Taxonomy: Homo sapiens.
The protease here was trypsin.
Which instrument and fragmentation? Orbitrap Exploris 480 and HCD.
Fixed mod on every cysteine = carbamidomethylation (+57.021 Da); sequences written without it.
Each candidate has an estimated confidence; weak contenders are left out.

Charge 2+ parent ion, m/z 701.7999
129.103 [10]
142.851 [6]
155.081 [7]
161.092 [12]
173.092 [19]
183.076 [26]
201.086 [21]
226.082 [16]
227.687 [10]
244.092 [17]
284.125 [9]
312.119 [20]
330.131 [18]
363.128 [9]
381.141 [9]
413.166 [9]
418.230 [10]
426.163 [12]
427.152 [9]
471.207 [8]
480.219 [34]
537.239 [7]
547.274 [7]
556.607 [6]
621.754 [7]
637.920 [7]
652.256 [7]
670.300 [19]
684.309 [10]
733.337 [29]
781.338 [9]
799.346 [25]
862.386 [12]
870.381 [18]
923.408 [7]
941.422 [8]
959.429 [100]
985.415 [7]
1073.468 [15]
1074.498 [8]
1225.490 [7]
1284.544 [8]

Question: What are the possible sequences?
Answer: EAENPEGEEKEAA [almost certain]

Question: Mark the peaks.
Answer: 161.092 [y2], 173.092 [a2], 183.076 [b2-H2O], 201.086 [b2], 226.082 [int(EN-H2O)], 244.092 [int(EN)], 284.125 [int(PEG)], 312.119 [b3-H2O], 330.131 [b3], 413.166 [int(PEGE)], 418.230 [y4], 426.163 [b4-H2O], 427.152 [b4-NH3], 471.207 [y9-H2O++], 480.219 [y9++], 537.239 [y10++], 547.274 [y5], 621.754 [b11++], 652.256 [b6-H2O], 670.300 [int(PEGEEK)], 733.337 [y7], 862.386 [y8], 941.422 [y9-H2O], 959.429 [y9], 1073.468 [y10], 1225.490 [b11-NH3]

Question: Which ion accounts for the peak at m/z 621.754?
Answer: m/z 621.754, ion b11++, the first 11 residues (EAENPEGEEKE), charge 2+.

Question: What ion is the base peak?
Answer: m/z 959.429 is labelled y9, which refers to the last 9 residues (PEGEEKEAA), charge 1+.

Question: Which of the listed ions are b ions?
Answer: b2, b3 and b11.